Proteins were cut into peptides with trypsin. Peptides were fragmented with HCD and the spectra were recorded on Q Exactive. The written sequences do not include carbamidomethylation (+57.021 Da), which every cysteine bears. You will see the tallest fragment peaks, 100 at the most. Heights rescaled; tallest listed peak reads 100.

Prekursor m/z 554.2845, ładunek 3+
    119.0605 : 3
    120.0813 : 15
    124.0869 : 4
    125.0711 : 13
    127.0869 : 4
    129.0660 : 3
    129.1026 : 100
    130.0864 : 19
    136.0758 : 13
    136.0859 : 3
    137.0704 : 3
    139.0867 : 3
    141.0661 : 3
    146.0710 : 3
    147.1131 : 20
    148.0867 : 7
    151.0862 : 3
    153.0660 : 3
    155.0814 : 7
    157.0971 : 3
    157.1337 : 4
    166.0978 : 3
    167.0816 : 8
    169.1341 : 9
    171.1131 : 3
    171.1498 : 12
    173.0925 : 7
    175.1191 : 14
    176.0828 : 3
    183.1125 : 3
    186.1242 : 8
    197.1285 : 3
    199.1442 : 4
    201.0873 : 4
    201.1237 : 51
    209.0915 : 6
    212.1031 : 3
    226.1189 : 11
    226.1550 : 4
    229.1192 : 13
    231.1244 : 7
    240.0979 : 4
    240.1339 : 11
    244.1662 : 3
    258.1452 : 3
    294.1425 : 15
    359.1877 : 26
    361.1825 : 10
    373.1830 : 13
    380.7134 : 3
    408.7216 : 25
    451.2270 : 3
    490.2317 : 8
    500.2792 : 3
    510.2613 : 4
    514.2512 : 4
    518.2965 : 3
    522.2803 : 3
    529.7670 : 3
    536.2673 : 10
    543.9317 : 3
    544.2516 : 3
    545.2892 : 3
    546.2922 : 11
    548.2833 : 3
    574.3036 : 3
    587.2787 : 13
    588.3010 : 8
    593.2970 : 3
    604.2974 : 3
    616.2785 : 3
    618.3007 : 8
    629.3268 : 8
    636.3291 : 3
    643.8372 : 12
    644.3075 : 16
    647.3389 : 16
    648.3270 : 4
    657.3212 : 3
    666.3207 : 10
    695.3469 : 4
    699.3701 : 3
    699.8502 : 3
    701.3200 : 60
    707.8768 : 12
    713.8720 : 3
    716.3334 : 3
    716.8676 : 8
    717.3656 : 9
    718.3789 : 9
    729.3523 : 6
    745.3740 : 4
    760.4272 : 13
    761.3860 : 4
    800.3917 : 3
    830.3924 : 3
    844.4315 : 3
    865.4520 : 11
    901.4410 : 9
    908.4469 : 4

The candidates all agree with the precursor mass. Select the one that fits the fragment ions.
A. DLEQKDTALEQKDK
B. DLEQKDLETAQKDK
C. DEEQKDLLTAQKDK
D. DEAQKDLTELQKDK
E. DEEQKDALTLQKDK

Answer A: DLEQKDTALEQKDK. Matches among the b and y ions: 10 for A, 5 for B, 2 for C, 7 for D and 2 for E.

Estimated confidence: 99%
Peak annotations:
- y1-H2O, 129.10
- y1-NH3, 130.09
- y1, 147.11
- a2, 201.12
- b2, 229.12
- y6(2+), 380.71
- y4-H2O, 500.28
- y4, 518.30
- precursor-H2O(3+), 548.28
- y5-H2O, 629.33
- y11-NH3(2+), 643.84
- y5, 647.34
- y12(2+), 716.87
- y12(2+) isotope, 717.37
- b6, 729.35
- y6, 760.43
- b7, 830.39
- b8, 901.44